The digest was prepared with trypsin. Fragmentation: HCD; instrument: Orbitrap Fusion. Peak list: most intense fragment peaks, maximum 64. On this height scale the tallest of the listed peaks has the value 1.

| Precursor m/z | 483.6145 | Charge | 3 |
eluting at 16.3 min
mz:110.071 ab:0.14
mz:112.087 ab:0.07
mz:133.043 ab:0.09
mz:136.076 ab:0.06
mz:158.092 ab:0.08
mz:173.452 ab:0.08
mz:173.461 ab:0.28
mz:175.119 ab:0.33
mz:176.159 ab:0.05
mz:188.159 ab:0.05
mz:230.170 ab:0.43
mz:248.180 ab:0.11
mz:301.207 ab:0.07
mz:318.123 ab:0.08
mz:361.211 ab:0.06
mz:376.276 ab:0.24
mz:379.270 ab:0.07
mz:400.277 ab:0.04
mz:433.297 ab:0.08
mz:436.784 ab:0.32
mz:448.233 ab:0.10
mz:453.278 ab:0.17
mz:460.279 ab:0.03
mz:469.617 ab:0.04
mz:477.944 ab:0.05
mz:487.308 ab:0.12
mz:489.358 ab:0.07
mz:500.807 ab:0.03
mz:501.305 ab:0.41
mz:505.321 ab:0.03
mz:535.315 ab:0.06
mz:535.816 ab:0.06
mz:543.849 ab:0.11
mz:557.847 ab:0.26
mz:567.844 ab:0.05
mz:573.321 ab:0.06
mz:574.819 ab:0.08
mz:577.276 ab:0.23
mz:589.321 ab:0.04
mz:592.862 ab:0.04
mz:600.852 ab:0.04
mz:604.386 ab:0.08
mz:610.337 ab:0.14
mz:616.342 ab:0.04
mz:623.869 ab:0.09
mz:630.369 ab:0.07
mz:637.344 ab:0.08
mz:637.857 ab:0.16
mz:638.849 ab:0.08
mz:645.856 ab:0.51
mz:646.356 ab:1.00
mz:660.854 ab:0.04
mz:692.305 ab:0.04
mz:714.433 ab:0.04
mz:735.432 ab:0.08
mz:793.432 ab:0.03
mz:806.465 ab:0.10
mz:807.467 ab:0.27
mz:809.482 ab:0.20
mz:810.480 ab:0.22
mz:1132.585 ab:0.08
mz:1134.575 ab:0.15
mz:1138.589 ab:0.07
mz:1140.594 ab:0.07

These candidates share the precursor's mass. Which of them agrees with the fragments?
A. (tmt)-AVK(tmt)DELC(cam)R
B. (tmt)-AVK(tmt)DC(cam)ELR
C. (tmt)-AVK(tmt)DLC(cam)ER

Best fit: A
b and y ions matched in the spectrum: 12 for A, 9 for B and 9 for C.

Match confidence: confident, 99%
Fragment matches:
ion	m/z
y1	175.119
y3	448.233
y4	577.276
y5	692.305
y7^2	574.819
b1	301.207
b2	400.277
b3^2	379.270
b4^2	436.784
b5^2	501.305
b6^2	557.847
b7^2	637.857
y1-17	158.092
y2-17	318.123
prec-17^3	477.944
imm. R-17	112.087
imm. C(cam)	133.043
whole tag	230.170